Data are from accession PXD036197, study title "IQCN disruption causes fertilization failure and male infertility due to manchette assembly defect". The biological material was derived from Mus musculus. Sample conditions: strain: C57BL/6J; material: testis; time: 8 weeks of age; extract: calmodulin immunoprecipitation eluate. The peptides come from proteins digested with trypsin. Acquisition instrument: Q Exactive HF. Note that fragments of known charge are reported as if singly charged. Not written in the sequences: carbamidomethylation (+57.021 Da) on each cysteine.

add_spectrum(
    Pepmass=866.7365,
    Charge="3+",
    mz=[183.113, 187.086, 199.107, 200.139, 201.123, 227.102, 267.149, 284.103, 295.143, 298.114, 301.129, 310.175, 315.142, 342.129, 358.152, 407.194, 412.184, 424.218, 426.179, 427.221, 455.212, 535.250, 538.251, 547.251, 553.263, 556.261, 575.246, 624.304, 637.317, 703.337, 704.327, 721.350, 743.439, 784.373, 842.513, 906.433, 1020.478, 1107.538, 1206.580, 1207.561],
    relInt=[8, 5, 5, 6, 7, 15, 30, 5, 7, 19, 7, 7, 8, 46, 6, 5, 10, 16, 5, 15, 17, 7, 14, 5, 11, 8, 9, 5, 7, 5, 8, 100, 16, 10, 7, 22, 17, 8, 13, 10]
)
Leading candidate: FFPEDITVEWQWNGQPAENYK (90%)
Modifications: none; Calculated monoisotopic mass: 2597.1863 Da; Precursor error: +0.5 ppm; Cleavages seen: 8 of 20; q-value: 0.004
Interpreted peaks: 183.113 -> int. TV-H2O, 199.107 -> int. PE-CO, 201.123 -> int. TV, 227.102 -> int. PE, 267.149 -> a2, 295.143 -> b2, 301.129 -> int. WN, 310.175 -> y2, 315.142 -> int. WQ, 342.129 -> int. PED, 358.152 -> int. WNG, 407.194 -> y3-NH3, 412.184 -> int. PAEN, 424.218 -> y3, 455.212 -> int. PEDI, 535.250 -> y4-H2O, 553.263 -> y4, 556.261 -> int. PEDIT, 575.246 -> int. PAENY, 624.304 -> y5, 703.337 -> y6-H2O, 704.327 -> y6-NH3, 721.350 -> y6, 906.433 -> y8, 1020.478 -> y9